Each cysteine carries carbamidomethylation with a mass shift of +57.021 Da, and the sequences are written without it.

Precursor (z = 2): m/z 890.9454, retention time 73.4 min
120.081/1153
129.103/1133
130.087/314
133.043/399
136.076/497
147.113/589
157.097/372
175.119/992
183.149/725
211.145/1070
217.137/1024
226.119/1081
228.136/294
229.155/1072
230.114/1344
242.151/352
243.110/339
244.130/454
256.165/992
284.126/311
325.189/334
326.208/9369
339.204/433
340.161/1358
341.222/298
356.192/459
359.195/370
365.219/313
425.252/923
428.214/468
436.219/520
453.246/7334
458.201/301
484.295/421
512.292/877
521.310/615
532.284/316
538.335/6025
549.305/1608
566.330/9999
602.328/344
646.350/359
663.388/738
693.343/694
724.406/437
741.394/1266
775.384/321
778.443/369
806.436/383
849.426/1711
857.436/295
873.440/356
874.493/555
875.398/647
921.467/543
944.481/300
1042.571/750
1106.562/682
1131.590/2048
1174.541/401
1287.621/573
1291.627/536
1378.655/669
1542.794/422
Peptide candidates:
1. VGVFSCPIDISQTETK: 90%
Molecular formula: C77H125N19O27S; Bonds covered: 9 of 15; Protein: T-complex protein 1 subunit theta (CCT8, A0ABP0BWP0); Neutral mass: 1779.876 Da; Order not shown by the fragments: V1-G2, P7-I8, S11-T15
Peak assignments:
120.081/1153 (imm. F)
129.103/1133 (a2)
130.087/314 (y1-NH3)
133.043/399 (imm. C(cam))
136.076/497 (?)
147.113/589 (y1)
157.097/372 (b2)
175.119/992 (?)
183.149/725 (?)
211.145/1070 (?)
217.137/1024 (?)
226.119/1081 (?)
228.136/294 (?)
229.155/1072 (?)
230.114/1344 (?)
242.151/352 (?)
243.110/339 (?)
244.130/454 (?)
256.165/992 (b3)
284.126/311 (?)
325.189/334 (?)
326.208/9369 (?)
339.204/433 (?)
340.161/1358 (?)
341.222/298 (?)
356.192/459 (?)
359.195/370 (y3-H2O)
365.219/313 (?)
425.252/923 (?)
428.214/468 (?)
436.219/520 (?)
453.246/7334 (?)
458.201/301 (?)
484.295/421 (?)
512.292/877 (?)
521.310/615 (?)
532.284/316 (?)
538.335/6025 (?)
549.305/1608 (?)
566.330/9999 (?)
602.328/344 (?)
646.350/359 (?)
663.388/738 (?)
693.343/694 (y6)
724.406/437 (?)
741.394/1266 (?)
775.384/321 (?)
778.443/369 (?)
806.436/383 (y7)
849.426/1711 (?)
857.436/295 (?)
873.440/356 (?)
874.493/555 (?)
875.398/647 (?)
921.467/543 (y8)
944.481/300 (?)
1042.571/750 (?)
1106.562/682 (?)
1131.590/2048 (y10)
1174.541/401 (?)
1287.621/573 (?)
1291.627/536 (y11)
1378.655/669 (y12)
1542.794/422 (?)

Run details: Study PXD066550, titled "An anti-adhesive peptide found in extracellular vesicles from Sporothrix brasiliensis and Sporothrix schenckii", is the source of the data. The sample is from Sporothrix sp. Proteins were cut into peptides with trypsin. The mass spectrometer used was Orbitrap Exploris 480, with HCD as the fragmentation method.